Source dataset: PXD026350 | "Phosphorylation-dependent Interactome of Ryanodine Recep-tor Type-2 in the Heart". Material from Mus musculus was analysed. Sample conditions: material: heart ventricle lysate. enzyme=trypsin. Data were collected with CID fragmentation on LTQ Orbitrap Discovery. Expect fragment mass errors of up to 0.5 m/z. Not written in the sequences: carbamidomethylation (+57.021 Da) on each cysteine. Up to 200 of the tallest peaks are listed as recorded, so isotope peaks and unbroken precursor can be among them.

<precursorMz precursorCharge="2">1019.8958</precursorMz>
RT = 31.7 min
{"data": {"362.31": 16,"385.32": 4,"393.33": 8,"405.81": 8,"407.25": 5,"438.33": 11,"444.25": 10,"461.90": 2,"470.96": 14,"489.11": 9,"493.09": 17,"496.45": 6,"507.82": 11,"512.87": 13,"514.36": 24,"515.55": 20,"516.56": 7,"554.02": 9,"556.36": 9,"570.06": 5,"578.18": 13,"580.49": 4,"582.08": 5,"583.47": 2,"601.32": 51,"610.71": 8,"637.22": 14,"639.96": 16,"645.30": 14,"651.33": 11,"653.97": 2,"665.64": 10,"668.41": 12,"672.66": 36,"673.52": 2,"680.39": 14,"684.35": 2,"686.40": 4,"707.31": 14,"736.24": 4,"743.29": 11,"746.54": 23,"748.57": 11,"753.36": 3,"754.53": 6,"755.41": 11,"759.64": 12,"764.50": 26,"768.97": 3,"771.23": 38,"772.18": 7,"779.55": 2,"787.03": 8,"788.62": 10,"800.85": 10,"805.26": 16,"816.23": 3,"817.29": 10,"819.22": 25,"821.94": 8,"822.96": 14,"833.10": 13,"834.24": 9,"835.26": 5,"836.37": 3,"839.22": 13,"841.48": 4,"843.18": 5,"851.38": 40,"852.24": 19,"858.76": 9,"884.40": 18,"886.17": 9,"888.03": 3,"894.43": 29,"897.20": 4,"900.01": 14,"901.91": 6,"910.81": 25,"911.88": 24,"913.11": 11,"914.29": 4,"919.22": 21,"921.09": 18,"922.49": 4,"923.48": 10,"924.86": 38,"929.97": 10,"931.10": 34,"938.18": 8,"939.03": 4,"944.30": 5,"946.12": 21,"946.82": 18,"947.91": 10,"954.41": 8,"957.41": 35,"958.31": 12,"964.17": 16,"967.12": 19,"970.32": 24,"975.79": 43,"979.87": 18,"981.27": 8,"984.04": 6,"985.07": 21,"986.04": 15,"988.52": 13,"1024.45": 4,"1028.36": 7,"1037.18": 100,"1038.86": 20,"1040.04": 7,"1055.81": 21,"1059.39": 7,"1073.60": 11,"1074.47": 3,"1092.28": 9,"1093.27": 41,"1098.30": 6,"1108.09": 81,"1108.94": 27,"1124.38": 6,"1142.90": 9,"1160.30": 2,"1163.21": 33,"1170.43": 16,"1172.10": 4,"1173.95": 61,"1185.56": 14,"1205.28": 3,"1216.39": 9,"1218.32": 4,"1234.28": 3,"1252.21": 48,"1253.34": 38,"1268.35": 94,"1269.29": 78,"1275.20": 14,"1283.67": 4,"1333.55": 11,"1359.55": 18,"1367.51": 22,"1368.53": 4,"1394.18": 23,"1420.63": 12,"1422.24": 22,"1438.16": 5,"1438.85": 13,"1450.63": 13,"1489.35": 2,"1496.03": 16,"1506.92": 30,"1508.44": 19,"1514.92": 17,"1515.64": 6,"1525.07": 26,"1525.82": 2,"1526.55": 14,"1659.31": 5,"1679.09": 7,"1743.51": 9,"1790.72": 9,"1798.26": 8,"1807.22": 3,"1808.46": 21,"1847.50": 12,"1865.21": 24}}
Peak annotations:
514.36 y5
601.32 y6 +S
851.38 y8 +SM[+31.9898]
1037.18 y10 +GE
1108.09 y11 +A
1268.35 y12 +C
1367.51 y13 +V
684.35 y13++
771.23 b6
931.10 b7 +C
1059.39 b9 +AG
1275.20 b11 +ES
753.36 b6-H2O
1170.43 b10-H2O
1508.44 b13-NH3
1847.50 b17-NH3
743.29 a6
772.18 b6 isotope
852.24 y8 isotope
1108.94 y11 isotope
1269.29 y12 isotope
1368.53 y13 isotope
Proposed peptide: SNCYM[+15.9949]VCAGESM[+31.9898]SPGQGR, 90%
Modifications: oxidation on M5 and dioxidation on M12 | Formula: C77H123N25O32S4 | Bond coverage: 9 of 17 | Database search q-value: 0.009 | Source protein: Ryanodine receptor 2 (Ryr2, E9Q401) | Protein's organism: Mus musculus